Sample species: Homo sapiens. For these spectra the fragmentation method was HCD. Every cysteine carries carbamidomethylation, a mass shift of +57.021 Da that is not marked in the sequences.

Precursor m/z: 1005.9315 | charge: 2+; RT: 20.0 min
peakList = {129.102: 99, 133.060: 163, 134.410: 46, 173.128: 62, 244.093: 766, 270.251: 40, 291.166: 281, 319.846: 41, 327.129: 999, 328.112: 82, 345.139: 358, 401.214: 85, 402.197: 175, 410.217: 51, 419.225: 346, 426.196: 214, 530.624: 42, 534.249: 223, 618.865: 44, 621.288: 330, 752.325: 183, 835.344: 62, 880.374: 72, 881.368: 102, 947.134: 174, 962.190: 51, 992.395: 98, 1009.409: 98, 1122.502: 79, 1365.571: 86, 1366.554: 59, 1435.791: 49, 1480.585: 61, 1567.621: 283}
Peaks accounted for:
y1-18: 129.102
b2: 244.093
y3: 291.166
b3-18: 327.129
b3-17: 328.112
b3: 345.139
y4-18: 401.214
y4-17: 402.197
y4: 419.225
b4-18: 426.196
y5: 534.249
y6: 621.288
y7: 752.325
y8: 881.368
y9-17: 992.395
y9: 1009.409
y10: 1122.502
Likeliest peptide: DQTVSDNELQEMSN(deam)QGSK
Assignment confidence: confident
Theoretical neutral mass: 2009.8484 Da
Mass error: +0.0 ppm
Explained intensity: 77%
Cleavages seen: 10 of 17
Order not fixed by the main ion series: D1-Q2, V4-E8, G16-K18